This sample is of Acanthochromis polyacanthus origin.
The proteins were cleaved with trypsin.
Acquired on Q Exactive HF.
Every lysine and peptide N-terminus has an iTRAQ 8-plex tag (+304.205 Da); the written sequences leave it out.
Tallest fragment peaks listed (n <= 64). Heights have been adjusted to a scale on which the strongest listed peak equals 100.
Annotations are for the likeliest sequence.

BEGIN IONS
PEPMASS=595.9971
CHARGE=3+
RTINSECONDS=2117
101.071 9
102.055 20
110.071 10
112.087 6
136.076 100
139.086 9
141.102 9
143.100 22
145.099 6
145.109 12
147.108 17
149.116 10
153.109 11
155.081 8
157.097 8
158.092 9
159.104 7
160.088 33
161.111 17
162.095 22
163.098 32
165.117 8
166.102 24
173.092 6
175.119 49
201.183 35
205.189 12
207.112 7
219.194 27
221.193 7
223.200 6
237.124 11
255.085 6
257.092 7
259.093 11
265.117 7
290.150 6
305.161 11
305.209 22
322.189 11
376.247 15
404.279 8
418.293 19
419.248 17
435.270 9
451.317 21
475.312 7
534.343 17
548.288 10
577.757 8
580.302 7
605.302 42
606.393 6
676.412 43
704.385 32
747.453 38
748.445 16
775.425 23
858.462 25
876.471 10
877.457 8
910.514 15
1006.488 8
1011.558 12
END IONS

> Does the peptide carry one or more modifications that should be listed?
No modification to report.

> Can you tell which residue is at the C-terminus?
Arginine, R.

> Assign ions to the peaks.
175.119 is y1 +R | 322.189 is y2 +F | 435.270 is y3 +L | 534.343 is y4 +V | 676.412 is y6 +AA | 747.453 is y7 +A | 910.514 is y8 +Y | 1011.558 is y9 +T | 419.248 is b1 +N | 704.385 is b4 +EGV | 775.425 is b5 +A | 876.471 is b6 +T | 158.092 is y1-NH3 | 305.161 is y2-NH3 | 858.462 is b6-H2O | 145.099 is int AT-CO | 155.081 is int AT-H2O | 157.097 is int GV | 173.092 is int AT | 237.124 is int TY-CO | 265.117 is int TY | 102.055 is imm(E) | 112.087 is imm(R-NH3) | 136.076 is imm(Y) | 305.209 is cleaved tag

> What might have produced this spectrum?
NEGVATYAAAVLFR 0.99